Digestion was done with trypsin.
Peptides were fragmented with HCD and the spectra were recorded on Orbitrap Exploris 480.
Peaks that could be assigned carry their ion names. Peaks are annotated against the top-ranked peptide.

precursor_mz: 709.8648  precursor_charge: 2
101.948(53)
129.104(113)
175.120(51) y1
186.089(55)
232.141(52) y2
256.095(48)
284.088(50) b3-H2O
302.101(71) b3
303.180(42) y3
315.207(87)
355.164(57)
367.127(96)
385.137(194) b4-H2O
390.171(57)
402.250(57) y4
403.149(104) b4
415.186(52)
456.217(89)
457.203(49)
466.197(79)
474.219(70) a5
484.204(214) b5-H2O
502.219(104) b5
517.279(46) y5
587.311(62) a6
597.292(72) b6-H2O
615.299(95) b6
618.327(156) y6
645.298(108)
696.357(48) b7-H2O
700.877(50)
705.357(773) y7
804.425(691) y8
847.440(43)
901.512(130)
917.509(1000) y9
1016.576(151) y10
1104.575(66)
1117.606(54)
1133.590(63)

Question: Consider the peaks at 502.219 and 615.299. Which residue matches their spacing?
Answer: The match is leucine or isoleucine (L/I): gap 113.080, residue mass 113.084.

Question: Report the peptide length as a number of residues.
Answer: 14 residues in total.

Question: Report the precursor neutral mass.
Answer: By the relation M = (m/z − 1.00728) × 2, M is 1417.715 Da.

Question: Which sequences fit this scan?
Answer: EGDTVLVSTDVAGR
Posterior probability: 99%

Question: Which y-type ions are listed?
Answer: y1, y2, y3, y4, y5, y6, y7, y8, y9 and y10.

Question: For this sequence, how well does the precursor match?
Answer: The mass error is +7.2 ppm, as the calculated m/z is 709.8597.

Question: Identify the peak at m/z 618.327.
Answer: mz=618.327; ion=y6; description=the last 6 residues (TDVAGR), charge 1+

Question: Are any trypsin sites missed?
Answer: There are none.